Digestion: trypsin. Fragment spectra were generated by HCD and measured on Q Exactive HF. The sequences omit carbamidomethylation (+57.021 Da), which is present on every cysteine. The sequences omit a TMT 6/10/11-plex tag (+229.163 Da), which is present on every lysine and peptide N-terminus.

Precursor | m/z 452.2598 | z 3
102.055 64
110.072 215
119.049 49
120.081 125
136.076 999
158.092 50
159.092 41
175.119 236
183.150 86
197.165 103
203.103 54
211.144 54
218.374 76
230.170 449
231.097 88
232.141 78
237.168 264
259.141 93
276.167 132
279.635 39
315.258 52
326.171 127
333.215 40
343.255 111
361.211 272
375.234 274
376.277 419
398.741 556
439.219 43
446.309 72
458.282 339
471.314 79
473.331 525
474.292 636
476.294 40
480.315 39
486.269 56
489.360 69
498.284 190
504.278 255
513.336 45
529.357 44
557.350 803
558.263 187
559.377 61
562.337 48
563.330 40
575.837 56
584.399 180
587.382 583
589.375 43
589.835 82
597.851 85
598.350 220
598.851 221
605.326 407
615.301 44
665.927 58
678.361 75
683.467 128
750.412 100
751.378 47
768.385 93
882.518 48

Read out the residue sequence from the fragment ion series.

The precursor, m/z 452.2598 with charge state 3+, has neutral mass 1353.758 Da.

From a start of water plus a proton (19.018), the y ions read from the C-terminal end:
y1 175.119: +156.101 = R
y2 276.167: +101.048 = T
y3 375.234: +99.067 = V
y4 504.278: +129.044 = E
y5 605.326: +101.048 = T
y6 768.385: +163.059 = Y
Difference between MH+ and the last y ion: 586.38 = a stretch of undetermined residues

In the b series, reading runs from the N-terminus and begins at a proton (1.007):
b1 361.211: +360.204 = M with the terminal +229.16
b2 474.292: +113.081 = L/I
b3 587.382: +113.090 = L/I

The peptide that matches is MLLYTEVTR, with a calculated mass of 1353.753 Da. The steps do not tell L from I, so the letters chosen there are not shown by the ladders.

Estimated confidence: confident, 99%
Peak identities: 102.055 -> immonium E | 136.076 -> immonium Y | 158.092 -> y1-NH3 | 175.119 -> y1 | 230.170 -> cleaved tag | 259.141 -> y2-NH3 | 276.167 -> y2 | 333.215 -> a1 | 361.211 -> b1 | 375.234 -> y3 | 474.292 -> b2 | 486.269 -> y4-H2O | 504.278 -> y4 | 587.382 -> b3 | 605.326 -> y5 | 768.385 -> y6